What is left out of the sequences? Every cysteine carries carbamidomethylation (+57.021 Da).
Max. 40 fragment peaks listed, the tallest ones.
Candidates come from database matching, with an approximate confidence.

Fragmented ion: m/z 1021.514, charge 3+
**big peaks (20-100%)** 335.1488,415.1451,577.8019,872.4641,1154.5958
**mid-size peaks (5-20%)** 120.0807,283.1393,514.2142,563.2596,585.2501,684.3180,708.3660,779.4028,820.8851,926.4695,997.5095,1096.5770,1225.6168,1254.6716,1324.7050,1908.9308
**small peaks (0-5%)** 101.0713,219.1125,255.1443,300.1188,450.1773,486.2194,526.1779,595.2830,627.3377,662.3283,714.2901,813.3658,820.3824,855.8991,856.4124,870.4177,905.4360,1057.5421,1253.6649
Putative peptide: LGHSAELAFAVEPSDDVAVPGQPIVLDCR - near certain
Modifications: only the fixed ones; Explained intensity: 91%; From protein: Immunoglobulin superfamily DCC subclass member 3 (IGDCC3, Q8IVU1); Location: 36-64; Observed mass: 3061.520 Da
Fragment annotation:
y(2): 335.1488
y(3): 450.1773
y(4): 563.2596
y(5): 662.3283
y(7): 872.4641
y(9): 1057.5421
y(10): 1154.5958
y(10)++: 577.8019
y(11): 1253.6649
y(11)++: 627.3377
y(12): 1324.7050
b(6): 595.2830
b(7): 708.3660
b(8): 779.4028
b(9): 926.4695
b(10): 997.5095
b(11): 1096.5770
b(12): 1225.6168
b(16)++: 820.3824
b(18)++: 905.4360
b(19): 1908.9308
internal AF: 219.1125
internal PGQ: 283.1393
internal PSD: 300.1188
internal PSDD: 415.1451
internal PSDDV: 514.2142
internal PSDDVA: 585.2501
imm. Q: 101.0713
imm. F: 120.0807
b(16)++ iso1: 820.8851
y(11) iso1: 1254.6716

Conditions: Material from Homo sapiens was analysed. Sample details: method: strong cation exchange fractionation; extract: strong cation exchange peptide fraction; fraction: SCX fraction X. The spectra were recorded with HCD fragmentation.